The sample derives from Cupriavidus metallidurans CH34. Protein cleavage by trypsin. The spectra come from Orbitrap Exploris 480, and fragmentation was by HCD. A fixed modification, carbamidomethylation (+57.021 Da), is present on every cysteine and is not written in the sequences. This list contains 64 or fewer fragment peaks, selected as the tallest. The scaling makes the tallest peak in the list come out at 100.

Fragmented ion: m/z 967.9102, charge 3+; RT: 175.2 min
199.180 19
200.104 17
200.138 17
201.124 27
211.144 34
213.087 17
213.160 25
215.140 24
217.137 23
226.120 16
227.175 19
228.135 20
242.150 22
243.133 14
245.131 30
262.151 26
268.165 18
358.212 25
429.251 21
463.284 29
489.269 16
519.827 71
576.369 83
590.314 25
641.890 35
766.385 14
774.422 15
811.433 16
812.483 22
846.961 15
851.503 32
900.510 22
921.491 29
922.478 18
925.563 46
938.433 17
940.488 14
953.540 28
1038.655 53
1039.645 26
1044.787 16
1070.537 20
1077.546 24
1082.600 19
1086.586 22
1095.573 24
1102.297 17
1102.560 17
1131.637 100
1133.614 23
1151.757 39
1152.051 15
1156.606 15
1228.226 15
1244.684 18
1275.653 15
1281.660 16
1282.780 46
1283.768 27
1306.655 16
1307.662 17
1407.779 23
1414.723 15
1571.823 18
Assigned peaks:
* 489.269 = y5
* 590.314 = y6 +T
* 774.422 = y8 +AL
* 921.491 = y9 +F
* 1131.637 = y11 +PI
* 1407.779 = y13 +YL
* 812.483 = b7
* 925.563 = b8 +L
* 463.284 = b8^2
* 1038.655 = b9 +I
* 519.827 = b9^2
* 576.369 = b10^2 +I
* 1282.780 = b11 +M
* 641.890 = b11^2
* 358.212 = internal PIF
* 429.251 = internal PIFA
Putative peptide: RPLIFGQLIIMIVYLPIFALTGVEGK
How sure: 90%
Mods: none | Calculated monoisotopic mass: 2900.6966 Da | Precursor error: +4.2 ppm | Matched intensity: 40% | Bond coverage: 11 of 25 | Taxon: Cupriavidus metallidurans | Measured neutral mass: 2900.709 Da